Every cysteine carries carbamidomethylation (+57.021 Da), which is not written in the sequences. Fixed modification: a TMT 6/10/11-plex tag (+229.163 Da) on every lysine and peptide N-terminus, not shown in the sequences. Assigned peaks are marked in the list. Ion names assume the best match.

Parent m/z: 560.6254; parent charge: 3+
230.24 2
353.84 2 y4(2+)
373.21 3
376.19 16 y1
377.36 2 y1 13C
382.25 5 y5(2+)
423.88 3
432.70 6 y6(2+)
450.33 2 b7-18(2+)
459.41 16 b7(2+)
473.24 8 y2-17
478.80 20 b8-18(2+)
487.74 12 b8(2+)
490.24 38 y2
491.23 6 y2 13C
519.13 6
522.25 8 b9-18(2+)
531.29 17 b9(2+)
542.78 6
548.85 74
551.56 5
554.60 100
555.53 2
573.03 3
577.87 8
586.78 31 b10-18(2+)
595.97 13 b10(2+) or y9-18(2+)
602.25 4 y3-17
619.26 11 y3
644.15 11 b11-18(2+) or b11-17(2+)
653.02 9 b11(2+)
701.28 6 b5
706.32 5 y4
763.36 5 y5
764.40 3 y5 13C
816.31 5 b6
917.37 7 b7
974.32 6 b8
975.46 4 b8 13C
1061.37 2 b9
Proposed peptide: NAGTQDTGSENK (99%)
PTMs: only the fixed ones; Molecular formula: C62[13C]8H116N18[15N]2O27; Precursor mass error: +0.9 ppm; Cleavages seen: 7 of 11; Organism: Mus musculus; Stretches of unproven order: N1-Q5

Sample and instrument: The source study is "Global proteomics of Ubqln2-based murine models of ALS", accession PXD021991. Species in the dataset: Homo sapiens and Mus musculus. Urea lysis, reduction/alkylation, methanol-chloroform precipitation, LysC/trypsin digestion, TMT10-plex labelling, basic-pH reversed-phase fractionation (12 fractions), nanoLC C18 with SPS-MS3 on an Orbitrap Fusion. Sample details: material: hippocampus; tmt channels: Ubqln2 knockout and wild type littermates mixed; method: TMT10-plex SPS-MS3, Orbitrap Fusion; fraction: 7. Enzyme: trypsin. Fragmentation was carried out by CID. MS2 resolution: low (0.5 m/z tolerance).